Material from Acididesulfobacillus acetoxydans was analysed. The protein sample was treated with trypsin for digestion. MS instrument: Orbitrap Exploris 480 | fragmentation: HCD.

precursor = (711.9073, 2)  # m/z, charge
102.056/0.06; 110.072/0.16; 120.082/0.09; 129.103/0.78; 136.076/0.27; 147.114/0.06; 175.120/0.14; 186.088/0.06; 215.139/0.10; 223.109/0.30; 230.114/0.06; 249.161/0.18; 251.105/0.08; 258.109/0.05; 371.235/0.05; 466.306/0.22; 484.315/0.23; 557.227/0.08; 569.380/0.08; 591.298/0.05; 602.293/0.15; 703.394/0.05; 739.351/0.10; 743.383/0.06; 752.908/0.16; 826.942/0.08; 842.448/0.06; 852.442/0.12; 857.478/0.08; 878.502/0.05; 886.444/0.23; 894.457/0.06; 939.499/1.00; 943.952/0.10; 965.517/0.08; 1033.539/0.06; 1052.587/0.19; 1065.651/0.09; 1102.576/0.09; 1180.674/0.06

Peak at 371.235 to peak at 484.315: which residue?
Spacing 113.080 -> leucine or isoleucine (L/I), residue mass 113.084.

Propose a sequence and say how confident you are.
1) ELKLPVYLYER [99%]

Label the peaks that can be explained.
* 102.056 = a1
* 136.076 = imm(Y)
* 175.120 = y1
* 215.139 = a2
* 371.235 = b3
* 466.306 = b4-H2O
* 484.315 = b4
* 703.394 = prec-NH3^2
* 743.383 = y5
* 842.448 = y6
* 939.499 = y7
* 1052.587 = y8
* 1180.674 = y9

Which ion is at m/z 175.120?
The peak at m/z 175.120 is y1: the last residue (R), charge 1+.

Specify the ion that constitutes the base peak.
That's y7 at m/z 939.499, in other words the last 7 residues (PVYLYER), charge 1+.

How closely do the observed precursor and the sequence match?
Theoretical m/z = 711.9032, thus error = +5.8 ppm.